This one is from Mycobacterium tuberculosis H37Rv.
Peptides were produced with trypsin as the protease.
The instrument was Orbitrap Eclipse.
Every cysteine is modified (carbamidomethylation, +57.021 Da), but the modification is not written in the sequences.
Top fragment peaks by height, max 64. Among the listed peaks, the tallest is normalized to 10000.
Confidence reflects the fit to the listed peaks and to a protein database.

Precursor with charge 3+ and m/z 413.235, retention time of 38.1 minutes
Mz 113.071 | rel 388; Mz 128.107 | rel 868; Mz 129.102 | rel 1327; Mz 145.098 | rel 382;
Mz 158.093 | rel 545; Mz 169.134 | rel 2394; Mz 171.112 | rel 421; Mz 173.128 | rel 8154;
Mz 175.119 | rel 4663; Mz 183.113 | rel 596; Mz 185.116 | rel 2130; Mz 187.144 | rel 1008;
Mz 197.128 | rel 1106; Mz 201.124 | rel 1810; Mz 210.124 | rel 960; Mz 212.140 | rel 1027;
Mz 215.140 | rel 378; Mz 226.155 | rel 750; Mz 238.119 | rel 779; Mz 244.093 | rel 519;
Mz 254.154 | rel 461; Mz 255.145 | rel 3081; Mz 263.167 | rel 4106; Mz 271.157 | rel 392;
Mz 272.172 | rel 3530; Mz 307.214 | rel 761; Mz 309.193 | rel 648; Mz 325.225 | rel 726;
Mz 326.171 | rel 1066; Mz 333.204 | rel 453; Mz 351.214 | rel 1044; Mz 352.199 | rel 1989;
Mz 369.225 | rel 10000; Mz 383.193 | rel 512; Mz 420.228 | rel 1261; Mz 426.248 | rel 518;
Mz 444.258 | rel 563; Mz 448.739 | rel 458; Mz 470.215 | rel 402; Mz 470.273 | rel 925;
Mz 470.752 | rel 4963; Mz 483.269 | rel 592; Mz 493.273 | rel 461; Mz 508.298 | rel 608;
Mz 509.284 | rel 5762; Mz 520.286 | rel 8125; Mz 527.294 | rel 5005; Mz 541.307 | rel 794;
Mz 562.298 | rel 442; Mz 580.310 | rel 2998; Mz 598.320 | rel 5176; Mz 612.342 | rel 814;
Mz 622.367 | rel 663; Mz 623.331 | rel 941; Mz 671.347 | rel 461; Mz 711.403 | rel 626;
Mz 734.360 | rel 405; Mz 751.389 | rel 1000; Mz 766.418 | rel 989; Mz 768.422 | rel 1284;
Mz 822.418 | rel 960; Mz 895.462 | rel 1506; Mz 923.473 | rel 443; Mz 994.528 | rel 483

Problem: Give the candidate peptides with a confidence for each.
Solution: KPVEGSLGTPPR (prob. 0.99)

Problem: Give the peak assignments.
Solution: {"y1-NH3": 158.09, "int. PV-CO": 169.13, "int. LG": 171.11, "int. SL-CO": 173.13, "y1": 175.12, "int. SL-H2O": 183.11, "y3++": 185.12, "int. PV": 197.13, "int. SL": 201.12, "b2": 226.16, "y2-NH3": 255.15, "y2": 272.17, "b3-H2O": 307.21, "b3": 325.23, "int. PVE": 326.17, "y3-H2O": 351.21, "y3-NH3": 352.20, "y3": 369.23, "int. PVEG": 383.19, "y4": 470.27, "b5-H2O": 493.27, "y5-H2O": 509.28, "y5": 527.29, "b6-H2O": 580.31, "b6": 598.32, "y6-H2O": 622.37, "b7": 711.40, "y8-H2O": 766.42, "b8": 768.42, "y9-H2O": 895.46, "y10-H2O": 994.53}

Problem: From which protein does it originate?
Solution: Uncharacterized protein Rv1488 (Rv1488, P9WPR9), residues 367 to 378.

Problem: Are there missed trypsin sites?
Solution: Missed cleavages: none.

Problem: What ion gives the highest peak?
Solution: At m/z 369.225: y3, corresponding to the last 3 residues (PPR), charge 1+.